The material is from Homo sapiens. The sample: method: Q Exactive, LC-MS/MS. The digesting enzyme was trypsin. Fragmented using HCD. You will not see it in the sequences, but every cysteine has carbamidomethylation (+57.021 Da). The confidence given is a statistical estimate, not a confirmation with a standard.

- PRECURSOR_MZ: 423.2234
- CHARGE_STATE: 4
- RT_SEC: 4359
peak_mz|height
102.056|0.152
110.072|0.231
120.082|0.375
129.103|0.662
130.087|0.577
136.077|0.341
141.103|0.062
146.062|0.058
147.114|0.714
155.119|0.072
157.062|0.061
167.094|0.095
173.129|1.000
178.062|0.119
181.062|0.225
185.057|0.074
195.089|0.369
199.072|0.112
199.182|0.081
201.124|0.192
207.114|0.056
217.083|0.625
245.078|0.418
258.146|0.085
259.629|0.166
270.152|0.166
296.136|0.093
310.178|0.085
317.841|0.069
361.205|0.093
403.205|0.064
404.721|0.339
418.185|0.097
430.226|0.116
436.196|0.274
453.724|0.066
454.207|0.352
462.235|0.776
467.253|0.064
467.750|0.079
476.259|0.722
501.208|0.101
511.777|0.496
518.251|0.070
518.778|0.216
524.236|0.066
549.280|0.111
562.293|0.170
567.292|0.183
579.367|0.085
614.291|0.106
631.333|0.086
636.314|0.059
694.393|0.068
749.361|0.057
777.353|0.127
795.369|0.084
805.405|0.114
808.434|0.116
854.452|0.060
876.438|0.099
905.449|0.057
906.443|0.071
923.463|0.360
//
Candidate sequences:
- GHTTGLSLN[+0.9840]NDRLYK 99%
Explained intensity: 60%
Source protein: Microsomal triglyceride transfer protein large subunit (MTTP, P55157)
Location: 21-35
Neutral mass: 1688.864 Da
Residues whose order the peaks leave open: G1-H2, T4-G5, R12-L13
Fragment ions:
147.11 y_1
310.18 y_2
579.37 y_4
694.39 y_5
808.43 y_6
404.72 y_6^2
270.15 y_6^3
923.46 y_7
462.24 y_7^2
518.78 y_8^2
562.29 y_9^2
195.09 b_2
296.14 b_3
454.21 b_5
567.29 b_6
129.10 y_1-18
130.09 y_1-17
905.45 y_7-18
906.44 y_7-17
453.72 y_7-17^2
436.20 b_5-18
549.28 b_6-18
636.31 b_7-18
167.09 a_2
173.13 LS-28 internal
201.12 LS internal
258.15 GLS internal
501.21 N[+0.9840]NDR internal
110.07 imm H
136.08 imm Y